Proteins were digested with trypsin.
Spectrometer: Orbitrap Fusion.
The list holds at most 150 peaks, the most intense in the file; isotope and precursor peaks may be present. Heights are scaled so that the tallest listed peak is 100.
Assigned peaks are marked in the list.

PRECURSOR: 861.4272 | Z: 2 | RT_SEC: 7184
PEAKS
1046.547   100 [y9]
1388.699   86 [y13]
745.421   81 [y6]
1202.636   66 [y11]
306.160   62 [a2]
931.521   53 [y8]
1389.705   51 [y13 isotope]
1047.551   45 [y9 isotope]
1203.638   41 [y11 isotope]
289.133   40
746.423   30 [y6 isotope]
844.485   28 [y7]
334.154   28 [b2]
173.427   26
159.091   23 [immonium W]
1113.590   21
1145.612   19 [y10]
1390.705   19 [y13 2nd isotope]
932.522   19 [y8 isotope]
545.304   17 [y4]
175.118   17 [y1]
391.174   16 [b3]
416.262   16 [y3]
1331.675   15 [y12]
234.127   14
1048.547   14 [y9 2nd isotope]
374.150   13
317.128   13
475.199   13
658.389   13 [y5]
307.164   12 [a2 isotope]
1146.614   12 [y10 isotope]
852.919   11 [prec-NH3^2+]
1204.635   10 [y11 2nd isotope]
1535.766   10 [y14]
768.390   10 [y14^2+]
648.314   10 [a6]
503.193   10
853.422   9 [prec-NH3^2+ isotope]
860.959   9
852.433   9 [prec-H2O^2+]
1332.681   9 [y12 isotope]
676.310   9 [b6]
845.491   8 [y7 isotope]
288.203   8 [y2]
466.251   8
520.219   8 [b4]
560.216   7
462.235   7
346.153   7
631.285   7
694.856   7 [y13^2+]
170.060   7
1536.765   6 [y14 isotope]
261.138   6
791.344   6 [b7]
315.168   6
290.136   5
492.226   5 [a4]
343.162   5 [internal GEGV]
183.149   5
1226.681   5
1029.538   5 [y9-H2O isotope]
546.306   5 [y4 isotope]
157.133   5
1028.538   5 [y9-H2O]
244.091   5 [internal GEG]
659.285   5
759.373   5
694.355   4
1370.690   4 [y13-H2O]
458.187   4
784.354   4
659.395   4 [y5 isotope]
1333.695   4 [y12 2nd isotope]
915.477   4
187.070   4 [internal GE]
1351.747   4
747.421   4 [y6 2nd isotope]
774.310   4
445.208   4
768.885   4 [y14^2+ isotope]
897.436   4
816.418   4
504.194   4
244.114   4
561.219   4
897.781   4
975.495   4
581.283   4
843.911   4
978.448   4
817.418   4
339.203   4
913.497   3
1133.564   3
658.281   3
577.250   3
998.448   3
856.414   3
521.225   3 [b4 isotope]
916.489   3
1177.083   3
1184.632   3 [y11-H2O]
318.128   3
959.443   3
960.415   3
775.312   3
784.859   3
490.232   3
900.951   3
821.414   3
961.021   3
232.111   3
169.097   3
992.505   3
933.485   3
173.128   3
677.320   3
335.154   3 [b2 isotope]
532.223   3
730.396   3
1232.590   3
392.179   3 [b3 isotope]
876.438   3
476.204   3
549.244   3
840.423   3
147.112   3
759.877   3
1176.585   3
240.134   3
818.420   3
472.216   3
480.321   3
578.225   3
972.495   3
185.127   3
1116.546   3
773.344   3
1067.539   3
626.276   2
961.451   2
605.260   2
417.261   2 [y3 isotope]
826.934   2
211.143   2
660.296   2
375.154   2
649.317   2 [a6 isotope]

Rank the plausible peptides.
WFGEGVDSVSLEQIR
Confidence: 99%

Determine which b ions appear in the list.
b2, b3, b4, b6 and b7.

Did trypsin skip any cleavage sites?
None were missed.